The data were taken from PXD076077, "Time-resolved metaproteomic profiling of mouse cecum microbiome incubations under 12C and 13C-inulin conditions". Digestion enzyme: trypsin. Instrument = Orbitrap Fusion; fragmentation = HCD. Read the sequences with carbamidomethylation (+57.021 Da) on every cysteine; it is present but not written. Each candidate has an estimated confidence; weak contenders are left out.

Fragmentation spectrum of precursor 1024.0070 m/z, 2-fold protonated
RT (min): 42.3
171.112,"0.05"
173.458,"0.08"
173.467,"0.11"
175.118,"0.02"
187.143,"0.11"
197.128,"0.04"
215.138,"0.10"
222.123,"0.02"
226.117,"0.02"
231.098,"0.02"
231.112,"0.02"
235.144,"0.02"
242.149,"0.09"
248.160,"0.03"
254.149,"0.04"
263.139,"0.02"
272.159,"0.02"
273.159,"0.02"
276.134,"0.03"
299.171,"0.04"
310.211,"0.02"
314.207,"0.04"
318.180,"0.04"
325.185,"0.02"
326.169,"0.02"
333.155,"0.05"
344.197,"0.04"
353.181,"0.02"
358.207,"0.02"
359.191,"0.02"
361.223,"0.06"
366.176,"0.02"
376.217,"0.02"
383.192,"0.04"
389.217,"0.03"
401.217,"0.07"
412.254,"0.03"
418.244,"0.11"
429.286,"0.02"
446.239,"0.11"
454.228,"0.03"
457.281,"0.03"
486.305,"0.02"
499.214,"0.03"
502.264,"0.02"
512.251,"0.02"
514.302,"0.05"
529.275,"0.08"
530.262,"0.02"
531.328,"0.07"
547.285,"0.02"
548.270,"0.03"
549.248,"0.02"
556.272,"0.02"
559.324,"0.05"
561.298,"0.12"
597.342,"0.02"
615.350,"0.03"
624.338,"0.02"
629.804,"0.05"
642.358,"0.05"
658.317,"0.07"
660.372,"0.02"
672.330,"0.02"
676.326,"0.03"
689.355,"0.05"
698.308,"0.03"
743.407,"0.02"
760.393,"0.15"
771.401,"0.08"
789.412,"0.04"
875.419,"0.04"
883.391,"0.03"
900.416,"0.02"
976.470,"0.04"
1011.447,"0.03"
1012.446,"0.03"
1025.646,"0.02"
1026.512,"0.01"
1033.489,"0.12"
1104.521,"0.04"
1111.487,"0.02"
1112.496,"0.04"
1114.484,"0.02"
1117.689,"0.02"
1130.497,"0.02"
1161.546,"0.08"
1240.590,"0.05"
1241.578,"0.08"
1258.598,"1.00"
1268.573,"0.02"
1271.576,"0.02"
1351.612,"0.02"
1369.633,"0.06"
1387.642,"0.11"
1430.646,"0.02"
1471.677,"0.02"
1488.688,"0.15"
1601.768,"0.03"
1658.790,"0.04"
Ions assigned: {"y(2) +TK": 248.160, "y(3) +Q": 376.217, "y(5) +GQ": 561.298, "y(6) +Q": 689.355, "y(7) +A": 760.393, "y(8) +D": 875.419, "y(9) +T": 976.470, "y(10) +G": 1033.489, "y(11) +A": 1104.521, "y(12) +G": 1161.546, "y(13) +P": 1258.598, "y(13)(2+)": 629.804, "y(14) +E": 1387.642, "y(15) +T": 1488.688, "y(16) +L": 1601.768, "y(17) +G": 1658.790, "b(2) +LG": 171.112, "b(3) +A": 242.149, "b(4) +F": 389.217, "b(5) +G": 446.239, "b(6) +L": 559.324, "b(7) +T": 660.372, "b(8) +E": 789.412, "y(3)-18": 358.207, "y(3)-17": 359.191, "y(6)-17": 672.330, "y(13)-18": 1240.590, "y(13)-17": 1241.578, "y(14)-18": 1369.633, "b(7)-18": 642.358, "b(8)-18": 771.401, "a(4)": 361.223, "a(5)": 418.244, "a(6)": 531.328, "LT-28 internal": 187.143, "LT-18 internal": 197.128, "LT internal": 215.138, "PGA internal": 226.117, "TE internal": 231.098, "GLT-18 internal": 254.149, "GLT internal": 272.159, "GAF internal": 276.134, "FGL internal": 318.180, "GAFG internal": 333.155, "PGAGTD internal": 499.214}
Likeliest peptide: LGAFGLTEPGAGTDAQGQQTK
Est. probability: 99%
Elemental formula: C87H139N25O32
Intensity explained: 69%
Bond coverage: 17 of 20
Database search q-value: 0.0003